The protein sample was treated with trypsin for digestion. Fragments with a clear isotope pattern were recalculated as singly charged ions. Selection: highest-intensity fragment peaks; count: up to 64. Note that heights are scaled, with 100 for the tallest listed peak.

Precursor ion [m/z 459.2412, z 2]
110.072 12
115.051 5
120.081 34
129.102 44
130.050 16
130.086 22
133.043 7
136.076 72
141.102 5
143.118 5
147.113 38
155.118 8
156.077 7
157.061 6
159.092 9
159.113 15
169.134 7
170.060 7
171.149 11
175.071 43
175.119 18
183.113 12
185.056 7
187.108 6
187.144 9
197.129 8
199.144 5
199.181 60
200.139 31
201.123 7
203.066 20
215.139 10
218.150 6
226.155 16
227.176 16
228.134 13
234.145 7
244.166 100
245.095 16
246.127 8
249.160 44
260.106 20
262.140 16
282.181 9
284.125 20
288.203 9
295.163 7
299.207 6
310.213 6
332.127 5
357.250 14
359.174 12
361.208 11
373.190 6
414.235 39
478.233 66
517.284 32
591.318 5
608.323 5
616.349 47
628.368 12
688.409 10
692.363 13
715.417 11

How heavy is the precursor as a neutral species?
Neutral mass: 916.468 Da; formula: (m/z − 1.00728) × 2.

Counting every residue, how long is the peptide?
It has 8 residues.

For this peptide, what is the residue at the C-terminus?
Lysine (K)

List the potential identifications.
DSVVC[+57.0215]LPK
Confidence: firm, 99%

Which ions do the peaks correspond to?
244.166 → y2
616.349 → y5
129.102 → y1-18
175.071 → a2
147.113 → y1
517.284 → y4
130.086 → y1-17
203.066 → b2
284.125 → b3-18
226.155 → y2-18
357.250 → y3
359.174 → internal-VVC[+57.0215]
715.417 → y6
185.056 → b2-18
133.043 → C(cam) immonium
373.190 → internal-VC[+57.0215]L

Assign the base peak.
Peak m/z 244.166 -> y2: the last 2 residues (PK), charge 1+.

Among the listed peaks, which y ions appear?
y1, y2, y3, y4, y5 and y6.

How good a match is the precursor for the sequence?
-1.0 ppm, based on a calculated m/z of 459.2417.